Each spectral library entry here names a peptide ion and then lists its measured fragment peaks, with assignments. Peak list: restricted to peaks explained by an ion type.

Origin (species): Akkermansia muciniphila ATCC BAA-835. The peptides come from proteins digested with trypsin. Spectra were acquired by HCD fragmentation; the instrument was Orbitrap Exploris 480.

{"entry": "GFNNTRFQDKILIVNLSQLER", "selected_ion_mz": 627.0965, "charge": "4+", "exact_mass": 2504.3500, "peak_list": {"102.055": [77, "imm(E)"], "120.080": [225, "imm(F)"], "175.119": [411, "y1+"], "177.102": [361, "a2+"], "205.098": [112, "b2+"], "304.161": [334, "y2+"], "417.245": [866, "y3+"], "528.280": [123, "y4-NH3+"], "545.302": [597, "y4+"], "632.336": [999, "y5+"], "661.340": [185, "b11++"], "717.881": [275, "b12++"], "745.424": [339, "y6+"], "765.425": [113, "b13-H2O++"], "774.418": [189, "b13++"], "823.952": [96, "b14++"], "859.464": [302, "y7+"], "880.980": [174, "b15++"], "965.466": [83, "b8+"], "1080.498": [105, "b9+"]}}
Certainty: 99%

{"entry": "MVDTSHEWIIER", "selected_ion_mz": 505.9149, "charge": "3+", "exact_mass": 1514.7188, "peak_list": {"102.055": [90, "imm(E)"], "104.053": [775, "imm(M)"], "110.071": [207, "imm(H)"], "175.119": [239, "y1+"], "189.088": [51, "int TS"], "203.121": [999, "a2+"], "215.103": [50, "int VD"], "225.099": [57, "int SH"], "231.116": [148, "b2+"], "304.161": [92, "y2+"], "417.246": [201, "y3+"], "441.174": [97, "int DTSH"], "491.759": [392, "y7++"], "526.269": [53, "y8-H2O++"], "530.329": [224, "y4+"], "535.275": [231, "y8++"], "576.793": [60, "y9-H2O++"], "585.798": [222, "y9++"], "634.307": [159, "y10-H2O++"], "643.312": [873, "y10++"], "683.847": [91, "y11-H2O++"], "692.846": [501, "y11++"], "699.377": [76, "y5-NH3+"], "716.412": [520, "y5+"], "845.453": [541, "y6+"], "982.515": [196, "y7+"]}}
Certainty: 99%

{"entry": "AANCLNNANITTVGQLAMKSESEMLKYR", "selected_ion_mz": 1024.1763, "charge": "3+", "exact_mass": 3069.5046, "peak_list": {"115.087": [117, "a2+"], "136.076": [107, "imm(Y)"], "143.081": [127, "b2+"], "175.119": [125, "y1+"], "218.060": [246, "int NC"], "257.125": [244, "b3+"], "332.138": [153, "a4+"], "360.133": [548, "b4+"], "456.192": [138, "b5-NH3+"], "473.217": [215, "b5+"], "570.235": [138, "b6-NH3+"], "684.276": [183, "b7-NH3+"], "701.316": [143, "b7+"], "736.863": [111, "y12++"], "755.310": [157, "b8-NH3+"], "772.338": [110, "b8+"], "793.408": [156, "y13++"], "885.947": [414, "y15++"], "926.482": [153, "y7+"], "935.486": [157, "y16++"], "982.456": [108, "b10-NH3+"], "986.008": [264, "y17++"], "1036.532": [999, "y18++"], "1055.525": [107, "y8+"], "1093.077": [441, "y19++"], "1141.591": [130, "y20-NH3++"], "1142.552": [433, "y9+"], "1150.096": [873, "y20++"], "1185.612": [671, "y21++"], "1242.643": [643, "y22++"], "1270.636": [158, "y10+"], "1291.156": [280, "y23-NH3++"], "1299.666": [973, "y23++"], "1356.213": [296, "y24++"], "1401.698": [155, "y11+"], "1407.725": [172, "y25++"], "1472.729": [181, "y12+"], "1770.909": [126, "y15+"]}}
Certainty: 99%

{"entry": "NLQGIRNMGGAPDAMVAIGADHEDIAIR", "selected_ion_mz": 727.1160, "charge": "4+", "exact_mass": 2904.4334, "peak_list": {"101.071": [153, "imm(Q)"], "104.053": [123, "imm(M)"], "157.133": [94, "int AI-CO"], "175.119": [130, "y1+"], "185.128": [119, "int AI"], "200.139": [999, "a2+"], "213.087": [239, "int PD"], "228.134": [256, "b2+"], "284.124": [306, "int APD"], "302.153": [83, "int AMV"], "356.194": [134, "b3+"], "415.164": [203, "int PDAM"], "427.229": [169, "y7++"], "472.323": [219, "y4+"], "514.232": [117, "int PDAMV"], "548.773": [360, "y10++"], "585.274": [278, "int PDAMVA"], "587.358": [85, "y5+"], "598.633": [634, "y17+++"], "605.314": [319, "b12++"], "640.833": [539, "y12++"], "690.368": [397, "y13++"], "698.346": [88, "b14++"], "716.396": [152, "y6+"], "755.886": [162, "y14++"], "791.410": [241, "y15++"], "796.445": [93, "b7+"], "848.921": [200, "b17++"], "850.762": [288, "y25+++"], "853.451": [259, "y7+"], "893.444": [355, "y26+++"], "897.446": [465, "y17++"], "968.481": [183, "y8+"], "1039.517": [185, "y9+"], "1041.525": [150, "b10+"], "1084.569": [173, "a11+"], "1096.537": [961, "y10+"], "1112.563": [532, "b11+"], "1209.624": [347, "b12+"], "1280.654": [450, "y12+"], "1379.740": [119, "y13+"]}}
Certainty: 99%

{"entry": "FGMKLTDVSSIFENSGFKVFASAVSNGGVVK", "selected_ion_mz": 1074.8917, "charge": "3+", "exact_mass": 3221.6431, "peak_list": {"104.053": [136, "imm(M)"], "120.081": [120, "imm(F)"], "129.102": [999, "y1-H2O+"], "130.086": [101, "y1-NH3+"], "147.113": [210, "y1+"], "246.181": [196, "y2+"], "260.143": [146, "int MK"], "459.295": [97, "y5+"], "464.233": [290, "b4+"], "549.322": [97, "a5+"], "559.308": [210, "b5-H2O+"], "577.317": [519, "b5+"], "660.366": [327, "y7+"], "678.367": [203, "b6+"], "681.889": [88, "y14++"], "759.433": [137, "y8+"], "793.390": [233, "b7+"], "830.477": [115, "y9+"], "884.467": [103, "y18++"], "892.461": [307, "b8+"], "917.498": [252, "y10+"], "963.181": [225, "y28+++"], "979.487": [104, "b9+"], "988.543": [288, "y11+"], "1022.533": [208, "y20++"], "1035.507": [129, "b19-H2O++"], "1044.536": [238, "b19++"], "1066.528": [124, "b10+"], "1068.887": [215, "precursor-H2O+++"], "1117.581": [90, "y12-H2O+"], "1118.063": [97, "b20++"], "1122.578": [174, "y22++"], "1135.613": [596, "y12+"], "1166.107": [435, "y23++"], "1179.606": [187, "b11+"], "1215.634": [267, "y24++"], "1232.629": [95, "b23++"], "1234.680": [313, "y13+"], "1273.150": [277, "y25++"], "1323.680": [766, "y26++"], "1362.759": [120, "y14+"], "1371.709": [94, "y27-NH3++"], "1380.227": [524, "y27++"]}}
Certainty: 99%